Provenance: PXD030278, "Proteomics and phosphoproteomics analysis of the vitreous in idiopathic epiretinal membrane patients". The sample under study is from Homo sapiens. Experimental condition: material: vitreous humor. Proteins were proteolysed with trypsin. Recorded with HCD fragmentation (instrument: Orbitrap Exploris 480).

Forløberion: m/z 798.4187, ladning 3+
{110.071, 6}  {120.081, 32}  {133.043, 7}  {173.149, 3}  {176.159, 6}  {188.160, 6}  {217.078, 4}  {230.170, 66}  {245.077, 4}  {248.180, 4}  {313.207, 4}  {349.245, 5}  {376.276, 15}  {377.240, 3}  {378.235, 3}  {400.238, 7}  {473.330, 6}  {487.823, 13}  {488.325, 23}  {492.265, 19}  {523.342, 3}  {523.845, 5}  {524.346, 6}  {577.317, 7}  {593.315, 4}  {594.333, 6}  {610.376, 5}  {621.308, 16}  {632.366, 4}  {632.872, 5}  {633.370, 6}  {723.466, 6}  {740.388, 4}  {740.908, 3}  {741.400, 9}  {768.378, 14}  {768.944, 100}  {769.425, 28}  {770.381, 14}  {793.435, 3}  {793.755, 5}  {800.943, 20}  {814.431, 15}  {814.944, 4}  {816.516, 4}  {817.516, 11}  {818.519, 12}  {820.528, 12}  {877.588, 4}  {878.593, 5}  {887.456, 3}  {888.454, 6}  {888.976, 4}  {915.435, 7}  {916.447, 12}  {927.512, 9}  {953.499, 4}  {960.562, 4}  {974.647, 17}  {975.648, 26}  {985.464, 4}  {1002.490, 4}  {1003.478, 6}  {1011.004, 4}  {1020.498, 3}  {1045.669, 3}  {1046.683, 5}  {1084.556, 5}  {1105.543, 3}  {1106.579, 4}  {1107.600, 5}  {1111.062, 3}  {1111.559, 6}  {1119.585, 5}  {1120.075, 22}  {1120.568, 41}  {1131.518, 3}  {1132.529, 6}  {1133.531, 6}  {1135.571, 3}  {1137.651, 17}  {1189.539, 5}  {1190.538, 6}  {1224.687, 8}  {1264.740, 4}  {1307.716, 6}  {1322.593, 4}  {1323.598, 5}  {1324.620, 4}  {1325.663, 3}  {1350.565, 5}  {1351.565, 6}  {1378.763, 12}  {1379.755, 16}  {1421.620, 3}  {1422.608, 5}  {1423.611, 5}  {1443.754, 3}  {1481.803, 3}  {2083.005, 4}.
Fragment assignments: 376.276 = y1 +K[TMT6plex] | 877.588 = y4 +GSK[TMT6plex] | 974.647 = y5 +P | 487.823 = y5++ | 1045.669 = y6 +A | 523.342 = y6++ | 377.240 = b1 +[TMT6plex]-F | 492.265 = b2 +D | 621.308 = b3 +E | 768.378 = b4 +F | 1131.518 = b7 +FSE | 349.245 = a1 | 593.315 = a3 | 120.081 = imm F | 133.043 = imm C(cam) | 230.170 = intact tag
Putative peptide: [TMT6plex]-FDEFFSEGC[Carbamidomethyl]APGSK[TMT6plex]K[TMT6plex]
ID confidence: 0.99
Elemental formula: C100[13C]12H168N21[15N]3O31S | Monoisotopic mass: 2392.2342 Da | Share of listed intensity explained: 24% | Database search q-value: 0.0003 | From protein: Serotransferrin (TF, P02787) | Position in protein: 495-509 | Organism: Homo sapiens | Neutral mass: 2392.234 Da | Residues the ladder does not order: F5-E7, G8-C9, G12-K14